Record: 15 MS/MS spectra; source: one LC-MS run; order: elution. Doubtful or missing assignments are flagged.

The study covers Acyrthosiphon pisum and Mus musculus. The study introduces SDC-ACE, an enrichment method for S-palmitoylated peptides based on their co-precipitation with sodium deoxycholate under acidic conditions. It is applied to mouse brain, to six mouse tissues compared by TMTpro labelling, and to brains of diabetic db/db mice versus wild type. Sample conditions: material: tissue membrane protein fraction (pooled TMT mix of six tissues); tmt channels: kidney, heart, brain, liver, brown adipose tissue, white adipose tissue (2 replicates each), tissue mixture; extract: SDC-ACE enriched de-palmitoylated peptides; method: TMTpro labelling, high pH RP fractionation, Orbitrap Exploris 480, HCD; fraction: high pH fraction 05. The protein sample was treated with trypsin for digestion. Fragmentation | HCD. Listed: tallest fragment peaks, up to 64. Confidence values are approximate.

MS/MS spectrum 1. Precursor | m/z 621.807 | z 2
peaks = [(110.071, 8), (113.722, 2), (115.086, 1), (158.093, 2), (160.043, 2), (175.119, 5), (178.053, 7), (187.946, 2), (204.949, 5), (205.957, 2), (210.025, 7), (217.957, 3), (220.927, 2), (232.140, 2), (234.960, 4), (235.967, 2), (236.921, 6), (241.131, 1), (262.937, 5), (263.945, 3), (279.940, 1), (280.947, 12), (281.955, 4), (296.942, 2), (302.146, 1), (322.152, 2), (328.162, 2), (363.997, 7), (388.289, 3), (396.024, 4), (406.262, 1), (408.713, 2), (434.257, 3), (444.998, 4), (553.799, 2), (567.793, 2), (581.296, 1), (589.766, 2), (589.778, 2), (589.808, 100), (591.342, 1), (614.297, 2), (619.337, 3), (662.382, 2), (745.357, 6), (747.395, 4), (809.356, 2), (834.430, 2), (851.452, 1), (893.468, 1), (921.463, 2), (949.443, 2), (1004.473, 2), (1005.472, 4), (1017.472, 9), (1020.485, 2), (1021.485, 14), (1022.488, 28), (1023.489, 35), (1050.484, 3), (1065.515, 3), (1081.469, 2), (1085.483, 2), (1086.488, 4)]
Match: [TMTpro]-EGQQSSM[Oxidation]R [fairly confident]
Marked peaks:
158.09 y1-17
175.12 y1
322.15 y2
406.26 a1
434.26 b1
589.81 precursor-64(2+)
591.34 a3
619.34 b3
745.36 y7-64
747.40 b4
809.36 y7
834.43 b5
893.47 a6
921.46 b6
1050.48 b7-18

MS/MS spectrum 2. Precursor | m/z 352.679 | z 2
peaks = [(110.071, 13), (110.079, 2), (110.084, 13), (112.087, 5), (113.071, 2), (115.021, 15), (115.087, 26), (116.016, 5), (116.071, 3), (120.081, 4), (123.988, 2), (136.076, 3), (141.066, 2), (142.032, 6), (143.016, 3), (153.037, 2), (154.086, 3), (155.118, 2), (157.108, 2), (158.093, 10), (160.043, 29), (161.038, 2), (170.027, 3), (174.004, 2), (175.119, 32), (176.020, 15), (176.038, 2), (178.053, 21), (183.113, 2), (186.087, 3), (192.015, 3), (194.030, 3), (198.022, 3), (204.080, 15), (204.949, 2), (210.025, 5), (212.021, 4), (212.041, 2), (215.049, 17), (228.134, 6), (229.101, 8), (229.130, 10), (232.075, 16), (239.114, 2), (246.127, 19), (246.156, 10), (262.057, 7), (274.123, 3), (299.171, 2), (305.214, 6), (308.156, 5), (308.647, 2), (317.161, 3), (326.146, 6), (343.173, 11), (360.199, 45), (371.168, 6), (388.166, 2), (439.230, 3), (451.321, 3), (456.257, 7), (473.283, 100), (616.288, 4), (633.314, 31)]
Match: unassigned

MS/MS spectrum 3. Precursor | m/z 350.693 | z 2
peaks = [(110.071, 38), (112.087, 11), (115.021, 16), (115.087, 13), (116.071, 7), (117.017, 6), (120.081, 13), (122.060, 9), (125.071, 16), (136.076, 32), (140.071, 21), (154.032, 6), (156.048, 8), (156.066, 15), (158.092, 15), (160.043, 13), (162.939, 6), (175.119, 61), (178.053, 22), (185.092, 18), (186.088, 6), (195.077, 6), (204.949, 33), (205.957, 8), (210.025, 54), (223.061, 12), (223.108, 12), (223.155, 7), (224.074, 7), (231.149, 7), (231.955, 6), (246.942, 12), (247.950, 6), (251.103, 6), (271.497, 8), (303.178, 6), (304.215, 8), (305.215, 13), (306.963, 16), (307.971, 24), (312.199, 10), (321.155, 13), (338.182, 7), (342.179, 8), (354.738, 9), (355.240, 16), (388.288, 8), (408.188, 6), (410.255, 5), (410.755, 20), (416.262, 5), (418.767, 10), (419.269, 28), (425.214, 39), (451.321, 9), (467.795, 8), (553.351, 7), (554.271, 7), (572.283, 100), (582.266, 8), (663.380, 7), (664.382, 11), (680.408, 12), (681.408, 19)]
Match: unknown

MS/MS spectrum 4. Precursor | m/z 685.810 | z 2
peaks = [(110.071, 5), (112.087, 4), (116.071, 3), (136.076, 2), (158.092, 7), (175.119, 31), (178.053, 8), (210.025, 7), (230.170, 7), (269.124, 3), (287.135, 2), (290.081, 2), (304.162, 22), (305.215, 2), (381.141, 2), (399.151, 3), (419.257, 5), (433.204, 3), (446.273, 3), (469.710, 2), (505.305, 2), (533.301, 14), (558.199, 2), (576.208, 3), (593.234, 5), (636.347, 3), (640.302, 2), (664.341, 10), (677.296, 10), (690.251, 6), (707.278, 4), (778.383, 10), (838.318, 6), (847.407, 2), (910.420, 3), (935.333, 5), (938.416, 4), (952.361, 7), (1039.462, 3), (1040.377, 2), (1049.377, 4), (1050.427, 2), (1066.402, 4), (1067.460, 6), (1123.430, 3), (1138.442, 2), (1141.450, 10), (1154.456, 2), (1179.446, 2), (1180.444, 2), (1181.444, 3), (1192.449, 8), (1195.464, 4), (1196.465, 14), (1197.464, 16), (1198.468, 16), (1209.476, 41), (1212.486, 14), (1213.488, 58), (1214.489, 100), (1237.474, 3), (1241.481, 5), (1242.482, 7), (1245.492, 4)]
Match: [TMTpro]-NNMNC[Carbamidomethyl]EER [confident]
Marked peaks:
112.09 imm R-17
158.09 y1-17
175.12 y1
287.14 y2-17
304.16 y2
305.22 intact tag
419.26 b1
433.20 y3
505.31 a2
533.30 b2
576.21 y4-17
593.23 y4
636.35 a3
664.34 b3
677.30 precursor-17(2+)
690.25 y5-17
707.28 y5
778.38 b4
838.32 y6
910.42 a5
935.33 y7-17
938.42 b5
952.36 y7
1039.46 a6
1050.43 b6-17
1067.46 b6

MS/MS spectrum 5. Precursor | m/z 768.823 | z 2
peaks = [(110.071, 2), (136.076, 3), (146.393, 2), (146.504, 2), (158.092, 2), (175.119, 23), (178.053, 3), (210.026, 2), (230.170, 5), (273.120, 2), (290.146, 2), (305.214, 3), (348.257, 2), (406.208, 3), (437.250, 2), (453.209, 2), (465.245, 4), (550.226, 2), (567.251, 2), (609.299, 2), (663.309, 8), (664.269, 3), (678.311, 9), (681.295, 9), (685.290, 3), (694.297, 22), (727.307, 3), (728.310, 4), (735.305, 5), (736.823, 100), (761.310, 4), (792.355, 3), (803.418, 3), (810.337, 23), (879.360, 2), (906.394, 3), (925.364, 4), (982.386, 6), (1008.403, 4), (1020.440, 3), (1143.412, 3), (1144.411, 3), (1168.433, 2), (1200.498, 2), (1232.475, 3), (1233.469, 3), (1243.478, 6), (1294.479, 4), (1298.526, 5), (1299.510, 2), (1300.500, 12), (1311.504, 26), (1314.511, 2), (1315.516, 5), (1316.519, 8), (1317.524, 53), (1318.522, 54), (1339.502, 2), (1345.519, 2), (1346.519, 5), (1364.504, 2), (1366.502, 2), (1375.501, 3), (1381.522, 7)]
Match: [TMTpro]-C[Carbamidomethyl]M[Oxidation]DENNYDR [confident]
Marked peaks:
136.08 imm Y
158.09 y1-17
175.12 y1
273.12 y2-17
290.15 y2
305.21 intact tag
437.25 a1
453.21 y3
465.25 b1
550.23 y4-17
567.25 y4
663.31 b3-64
664.27 y5-17
681.30 y5
727.31 b3
736.82 precursor-64(2+)
792.36 b4-64
810.34 y6
906.39 b5-64
925.36 y7
1008.40 y8-64
1020.44 b6-64
1298.53 b8-64

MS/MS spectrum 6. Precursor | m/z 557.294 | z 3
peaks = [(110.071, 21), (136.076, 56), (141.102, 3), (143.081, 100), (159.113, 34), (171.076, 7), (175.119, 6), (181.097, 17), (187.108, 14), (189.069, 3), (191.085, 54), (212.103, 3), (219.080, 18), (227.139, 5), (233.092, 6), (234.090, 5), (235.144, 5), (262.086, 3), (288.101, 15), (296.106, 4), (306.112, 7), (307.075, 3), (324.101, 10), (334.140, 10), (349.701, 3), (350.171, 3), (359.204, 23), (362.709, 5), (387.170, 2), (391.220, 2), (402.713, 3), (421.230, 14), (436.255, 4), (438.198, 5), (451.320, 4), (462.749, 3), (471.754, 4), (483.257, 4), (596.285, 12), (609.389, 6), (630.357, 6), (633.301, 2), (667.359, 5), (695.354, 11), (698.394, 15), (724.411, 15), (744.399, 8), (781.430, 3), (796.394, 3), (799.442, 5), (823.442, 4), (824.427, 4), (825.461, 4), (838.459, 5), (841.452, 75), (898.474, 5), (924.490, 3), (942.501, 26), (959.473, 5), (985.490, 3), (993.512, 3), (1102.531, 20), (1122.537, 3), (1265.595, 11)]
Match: [TMTpro]-MC[Carbamidomethyl]VHNDGTK[TMTpro] [fairly confident]
Marked peaks:
110.07 imm H
362.71 y4(2+)
436.26 b1
451.32 y1
596.29 b2
609.39 y3
667.36 a3
695.35 b3
724.41 y4
838.46 y5

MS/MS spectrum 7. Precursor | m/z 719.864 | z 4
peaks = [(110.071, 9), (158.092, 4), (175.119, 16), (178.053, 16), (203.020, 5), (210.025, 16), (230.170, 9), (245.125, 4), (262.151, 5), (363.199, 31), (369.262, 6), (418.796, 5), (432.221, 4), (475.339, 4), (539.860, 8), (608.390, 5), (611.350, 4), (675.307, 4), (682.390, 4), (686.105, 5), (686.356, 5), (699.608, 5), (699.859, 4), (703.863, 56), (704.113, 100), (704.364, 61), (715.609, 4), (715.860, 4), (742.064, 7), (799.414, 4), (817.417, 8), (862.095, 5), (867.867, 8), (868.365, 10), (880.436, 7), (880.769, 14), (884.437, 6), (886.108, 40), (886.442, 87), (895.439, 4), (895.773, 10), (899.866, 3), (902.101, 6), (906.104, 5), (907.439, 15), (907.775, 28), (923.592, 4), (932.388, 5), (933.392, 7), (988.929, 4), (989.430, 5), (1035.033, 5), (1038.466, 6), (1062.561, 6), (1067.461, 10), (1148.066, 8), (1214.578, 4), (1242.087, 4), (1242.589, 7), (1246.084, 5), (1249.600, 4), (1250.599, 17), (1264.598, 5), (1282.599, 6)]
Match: [TMTpro]-K[TMTpro]VIEHC[Carbamidomethyl]SNFREENM[Oxidation]DTSR [fairly confident]
Marked peaks:
110.07 imm H
158.09 y1-17
175.12 y1
245.13 y2-17
262.15 y2
363.20 y3
369.26 b1(2+)
418.80 b2(2+)
475.34 b3(2+)
539.86 b4(2+)
608.39 b5(2+)
675.31 y6-64
703.86 precursor-64(4+)
704.11 precursor-64(4+)+i
704.36 precursor-64(4+)+2i
715.61 precursor-17(4+)
715.86 precursor-17(4+)+i
867.87 y14-64(2+)
868.37 y14-64(2+)+i
899.87 y14(2+)
933.39 y8-64

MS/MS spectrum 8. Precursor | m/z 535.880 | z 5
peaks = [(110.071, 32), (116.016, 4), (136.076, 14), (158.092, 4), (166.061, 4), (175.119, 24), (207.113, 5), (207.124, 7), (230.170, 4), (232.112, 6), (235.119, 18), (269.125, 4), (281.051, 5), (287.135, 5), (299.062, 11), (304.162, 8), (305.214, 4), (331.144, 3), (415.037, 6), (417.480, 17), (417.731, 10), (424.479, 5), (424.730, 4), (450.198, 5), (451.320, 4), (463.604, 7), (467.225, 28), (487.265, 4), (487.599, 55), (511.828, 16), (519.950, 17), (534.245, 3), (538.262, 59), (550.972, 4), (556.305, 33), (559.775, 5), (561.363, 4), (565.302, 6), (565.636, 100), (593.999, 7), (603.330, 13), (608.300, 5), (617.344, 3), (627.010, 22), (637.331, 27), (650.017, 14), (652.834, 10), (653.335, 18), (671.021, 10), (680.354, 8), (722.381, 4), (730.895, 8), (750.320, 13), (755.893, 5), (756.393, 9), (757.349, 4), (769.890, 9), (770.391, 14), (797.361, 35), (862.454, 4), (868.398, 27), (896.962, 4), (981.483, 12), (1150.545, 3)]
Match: [TMTpro]-YC[Carbamidomethyl]EK[TMTpro]RDPHLAC[Carbamidomethyl]VAYER [confident]
Marked peaks:
110.07 imm H
136.08 imm Y
158.09 y1-17
175.12 y1
207.12 internal PH-28
235.12 internal PH
287.14 y2-17
304.16 y2
305.21 intact tag
331.14 internal AC[Carbamidomethyl]V
450.20 y3-17
467.23 y3
487.60 b6(3+)
519.95 b7(3+)
538.26 y4
559.78 y9(2+)
565.64 b8(3+)
603.33 b9(3+)
608.30 y10(2+)
627.01 b10(3+)
637.33 y5
680.35 b11(3+)
722.38 b6-17(2+)
730.90 b6(2+)
757.35 b3
797.36 y6
868.40 y7
981.48 y8

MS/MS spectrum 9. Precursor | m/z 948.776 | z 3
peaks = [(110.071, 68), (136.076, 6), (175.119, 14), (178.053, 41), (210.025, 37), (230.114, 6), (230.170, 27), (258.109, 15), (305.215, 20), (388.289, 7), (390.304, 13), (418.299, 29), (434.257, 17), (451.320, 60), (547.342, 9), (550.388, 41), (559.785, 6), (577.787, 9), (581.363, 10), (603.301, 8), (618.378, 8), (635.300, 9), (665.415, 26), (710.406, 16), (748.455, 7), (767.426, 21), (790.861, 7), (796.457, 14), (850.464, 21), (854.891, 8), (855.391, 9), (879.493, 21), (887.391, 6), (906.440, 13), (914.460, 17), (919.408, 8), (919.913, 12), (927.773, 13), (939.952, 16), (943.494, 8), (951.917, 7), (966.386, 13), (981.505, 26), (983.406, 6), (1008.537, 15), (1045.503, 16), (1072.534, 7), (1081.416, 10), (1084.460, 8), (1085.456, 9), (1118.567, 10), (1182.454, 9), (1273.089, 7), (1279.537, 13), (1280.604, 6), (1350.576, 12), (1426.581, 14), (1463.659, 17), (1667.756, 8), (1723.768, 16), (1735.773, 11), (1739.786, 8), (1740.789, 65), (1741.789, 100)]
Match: [TMTpro]-IYEGM[Oxidation]MHSSC[Carbamidomethyl]QQEM[Oxidation]MDVK[TMTpro] [fairly confident]
Marked peaks:
110.07 imm H
136.08 imm Y
305.22 intact tag
390.30 a1
418.30 b1
451.32 y1
550.39 y2
581.36 b2
635.30 b8(2+)
665.42 y3
710.41 b3
767.43 b4
796.46 y4
850.46 b5-64
879.49 y5-64
914.46 b5
943.49 y5
981.51 b6-64
1008.54 y6-64
1045.50 b6
1072.53 y6
1118.57 b7-64

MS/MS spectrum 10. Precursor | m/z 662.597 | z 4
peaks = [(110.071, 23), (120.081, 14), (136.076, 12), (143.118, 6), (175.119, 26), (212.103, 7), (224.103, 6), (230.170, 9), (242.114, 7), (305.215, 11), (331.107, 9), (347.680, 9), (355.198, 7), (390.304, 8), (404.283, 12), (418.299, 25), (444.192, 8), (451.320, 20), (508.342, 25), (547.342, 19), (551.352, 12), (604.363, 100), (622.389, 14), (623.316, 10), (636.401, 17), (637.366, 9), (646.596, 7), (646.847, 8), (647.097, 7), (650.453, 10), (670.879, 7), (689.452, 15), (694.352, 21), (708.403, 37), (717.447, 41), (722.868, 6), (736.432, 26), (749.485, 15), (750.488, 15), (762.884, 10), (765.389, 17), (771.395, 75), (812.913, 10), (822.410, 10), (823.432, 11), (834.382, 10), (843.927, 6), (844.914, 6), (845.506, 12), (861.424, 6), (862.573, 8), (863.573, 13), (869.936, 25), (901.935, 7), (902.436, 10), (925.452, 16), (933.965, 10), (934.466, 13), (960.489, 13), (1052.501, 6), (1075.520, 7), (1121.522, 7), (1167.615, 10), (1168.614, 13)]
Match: [TMTpro]-IEGIQNM[Oxidation]PNVRDHDASVYLR [confident]
Marked peaks:
110.07 imm H
136.08 imm Y
175.12 y1
212.10 internal PN
305.22 intact tag
390.30 a1
418.30 b1
547.34 b2
604.36 b3
637.37 y5
646.60 precursor-64(4+)
646.85 precursor-64(4+)+i
647.10 precursor-64(4+)+2i
689.45 a4
708.40 y6
717.45 b4
722.87 y12(2+)
762.88 y13-17(2+)
771.40 y13(2+)
812.91 y14-64(2+)
823.43 y7
844.91 y14(2+)
845.51 b5
869.94 y15-64(2+)
901.94 y15(2+)
902.44 y15(2+)+i
960.49 y8
1075.52 y9

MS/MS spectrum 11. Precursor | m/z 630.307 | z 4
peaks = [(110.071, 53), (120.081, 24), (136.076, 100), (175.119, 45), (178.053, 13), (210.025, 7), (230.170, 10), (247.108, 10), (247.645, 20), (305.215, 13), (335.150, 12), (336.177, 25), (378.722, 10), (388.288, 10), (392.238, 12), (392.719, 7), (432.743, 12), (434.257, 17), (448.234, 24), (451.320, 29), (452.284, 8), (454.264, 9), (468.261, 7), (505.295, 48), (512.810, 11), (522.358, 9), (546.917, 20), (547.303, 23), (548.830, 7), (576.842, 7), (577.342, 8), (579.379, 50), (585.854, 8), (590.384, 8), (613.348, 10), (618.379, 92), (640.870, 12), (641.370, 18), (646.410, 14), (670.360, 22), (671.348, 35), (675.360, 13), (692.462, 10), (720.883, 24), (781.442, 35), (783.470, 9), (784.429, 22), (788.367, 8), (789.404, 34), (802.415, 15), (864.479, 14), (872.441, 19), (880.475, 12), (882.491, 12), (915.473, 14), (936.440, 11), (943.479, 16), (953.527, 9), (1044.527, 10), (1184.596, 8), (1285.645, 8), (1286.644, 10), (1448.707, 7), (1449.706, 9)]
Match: [TMTpro]-FLEADERNFHC[Carbamidomethyl]WDYRR [fairly confident]
Marked peaks:
110.07 imm H
120.08 imm F
136.08 imm Y
175.12 y1
247.65 y3(2+)
305.22 intact tag
452.28 b1
546.92 y11(3+)
880.48 b5

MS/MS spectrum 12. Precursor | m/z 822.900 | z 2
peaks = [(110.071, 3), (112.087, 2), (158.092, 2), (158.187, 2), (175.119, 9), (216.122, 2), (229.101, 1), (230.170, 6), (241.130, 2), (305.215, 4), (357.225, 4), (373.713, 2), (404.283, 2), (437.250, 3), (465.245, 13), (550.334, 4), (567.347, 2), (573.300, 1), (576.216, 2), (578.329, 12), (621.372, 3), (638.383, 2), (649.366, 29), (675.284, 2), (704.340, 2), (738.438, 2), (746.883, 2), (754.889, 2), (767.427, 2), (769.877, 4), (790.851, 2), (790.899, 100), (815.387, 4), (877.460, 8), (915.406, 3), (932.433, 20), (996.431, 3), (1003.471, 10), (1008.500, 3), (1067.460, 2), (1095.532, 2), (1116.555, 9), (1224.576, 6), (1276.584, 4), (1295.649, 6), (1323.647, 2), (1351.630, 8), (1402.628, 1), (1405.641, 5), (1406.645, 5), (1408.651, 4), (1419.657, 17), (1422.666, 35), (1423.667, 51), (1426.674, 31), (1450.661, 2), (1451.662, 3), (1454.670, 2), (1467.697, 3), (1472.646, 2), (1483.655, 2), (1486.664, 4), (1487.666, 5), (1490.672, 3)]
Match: [TMTpro]-C[Carbamidomethyl]LAPMMSEVM[Oxidation]R [confident]
Marked peaks:
112.09 imm R-17
158.09 y1-17
175.12 y1
305.22 intact tag
357.23 y3-64
437.25 a1
465.25 b1
550.33 a2
573.30 y5-64
576.22 internal PMMSE
578.33 b2
621.37 a3
649.37 b3
675.28 internal PMMSEV
704.34 y6-64
790.90 precursor-64(2+)
877.46 b5
932.43 y8-64
996.43 y8
1003.47 y9-64
1008.50 b6
1067.46 y9
1095.53 b7
1116.56 y10-64
1224.58 b8
1295.65 a9
1323.65 b9

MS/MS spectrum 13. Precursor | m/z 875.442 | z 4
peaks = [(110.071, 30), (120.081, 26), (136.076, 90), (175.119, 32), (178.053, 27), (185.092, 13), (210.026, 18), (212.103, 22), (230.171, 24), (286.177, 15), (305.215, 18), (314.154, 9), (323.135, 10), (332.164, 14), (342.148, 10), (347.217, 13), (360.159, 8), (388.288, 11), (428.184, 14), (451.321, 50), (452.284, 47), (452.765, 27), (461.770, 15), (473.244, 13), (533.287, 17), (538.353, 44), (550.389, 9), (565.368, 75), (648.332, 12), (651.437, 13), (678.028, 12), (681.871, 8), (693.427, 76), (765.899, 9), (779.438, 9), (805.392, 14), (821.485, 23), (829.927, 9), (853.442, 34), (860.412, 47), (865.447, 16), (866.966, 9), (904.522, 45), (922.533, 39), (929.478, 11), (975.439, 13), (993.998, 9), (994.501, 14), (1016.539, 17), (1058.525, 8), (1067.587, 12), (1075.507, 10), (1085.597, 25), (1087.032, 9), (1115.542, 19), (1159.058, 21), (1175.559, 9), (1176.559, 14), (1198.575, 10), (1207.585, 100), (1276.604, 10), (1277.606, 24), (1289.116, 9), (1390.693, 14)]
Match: [TMTpro]-FIQQTYPSGGEEQAQYC[Carbamidomethyl]RAAEELSK[TMTpro] [confident]
Marked peaks:
120.08 imm F
136.08 imm Y
185.09 internal PS
305.22 intact tag
451.32 y1
452.28 b1
538.35 y2
565.37 b2
651.44 y3
693.43 b3
765.90 y10(2+)
805.39 y19(3+)
821.49 b4
829.93 y11(2+)
865.45 y12(2+)
904.52 b5-18
922.53 b5
929.48 y13(2+)
994.00 y14(2+)
994.50 y14(2+)+i
1058.53 y15(2+)
1067.59 b6-18
1085.60 b6
1087.03 y16(2+)
1115.54 y17(2+)
1159.06 y18(2+)
1198.58 y19-18(2+)
1207.59 y19(2+)
1289.12 y20(2+)

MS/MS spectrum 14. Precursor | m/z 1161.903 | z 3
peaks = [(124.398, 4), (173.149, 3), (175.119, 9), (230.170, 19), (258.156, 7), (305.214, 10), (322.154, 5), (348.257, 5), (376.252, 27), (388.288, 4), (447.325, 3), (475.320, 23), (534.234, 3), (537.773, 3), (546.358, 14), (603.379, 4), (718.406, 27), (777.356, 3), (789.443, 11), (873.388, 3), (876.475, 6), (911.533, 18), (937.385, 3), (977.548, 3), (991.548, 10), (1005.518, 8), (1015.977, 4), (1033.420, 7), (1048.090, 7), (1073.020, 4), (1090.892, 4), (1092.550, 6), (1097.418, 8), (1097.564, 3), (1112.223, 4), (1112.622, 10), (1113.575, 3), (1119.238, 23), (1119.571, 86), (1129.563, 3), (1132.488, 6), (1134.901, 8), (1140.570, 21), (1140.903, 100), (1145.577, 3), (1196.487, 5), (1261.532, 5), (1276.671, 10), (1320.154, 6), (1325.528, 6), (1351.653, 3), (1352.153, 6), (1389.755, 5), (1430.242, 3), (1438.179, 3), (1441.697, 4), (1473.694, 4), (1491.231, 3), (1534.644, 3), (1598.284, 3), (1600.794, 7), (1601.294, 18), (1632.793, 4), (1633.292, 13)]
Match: [TMTpro]-AVAGDASESALLK[TMTpro]C[Carbamidomethyl]IEVC[Carbamidomethyl]C[Carbamidomethyl]GSVM[Oxidation]EM[Oxidation]R [confident]
Marked peaks:
175.12 y1
258.16 y2-64
305.21 intact tag
322.15 y2
348.26 a1
376.25 b1
447.33 a2
475.32 b2
534.23 y4-64
546.36 b3
603.38 b4
718.41 b5
777.36 y7-64
789.44 b6
876.48 b7
911.53 b13(2+)
937.39 y8-64
991.55 b14(2+)
1005.52 b8
1048.09 b15(2+)
1092.55 b9
1097.42 y9-64
1140.57 precursor-64(3+)
1145.58 b10-18
1196.49 y10-64
1276.67 b11
1325.53 y11-64
1389.76 b12

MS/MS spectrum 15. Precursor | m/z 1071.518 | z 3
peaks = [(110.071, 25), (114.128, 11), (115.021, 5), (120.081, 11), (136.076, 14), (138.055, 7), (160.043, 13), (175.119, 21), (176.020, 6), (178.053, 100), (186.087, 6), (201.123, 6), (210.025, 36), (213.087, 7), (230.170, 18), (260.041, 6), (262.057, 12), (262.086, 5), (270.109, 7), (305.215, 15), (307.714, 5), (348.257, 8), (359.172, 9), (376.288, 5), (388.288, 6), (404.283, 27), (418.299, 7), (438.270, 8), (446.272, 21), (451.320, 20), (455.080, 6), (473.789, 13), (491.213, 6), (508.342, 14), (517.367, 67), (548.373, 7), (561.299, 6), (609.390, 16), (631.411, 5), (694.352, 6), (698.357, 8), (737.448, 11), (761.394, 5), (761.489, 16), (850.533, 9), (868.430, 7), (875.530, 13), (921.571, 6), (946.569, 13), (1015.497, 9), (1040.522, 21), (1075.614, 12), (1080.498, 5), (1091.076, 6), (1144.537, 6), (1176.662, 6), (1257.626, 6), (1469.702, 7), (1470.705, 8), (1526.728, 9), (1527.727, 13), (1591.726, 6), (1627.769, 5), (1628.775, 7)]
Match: [TMTpro]-VLPFNAETC[Carbamidomethyl]NATGPDLEFSM[Oxidation]HDGTIR [fairly confident]
Marked peaks:
110.07 imm H
120.08 imm F
175.12 y1
270.11 internal GPD
305.22 intact tag
359.17 internal PFN
376.29 a1
404.28 b1
446.27 y4
517.37 b2
561.30 y5
698.36 y6
761.49 b4
868.43 y8-64
875.53 b5
946.57 b6
1015.50 y9-64
1075.61 b7
1144.54 y10-64
1176.66 b8
1257.63 y11-64
1469.70 y13-64
1470.71 y13-64+i
1526.73 y14-64
1527.73 y14-64+i
1627.77 y15-64
1628.78 y15-64+i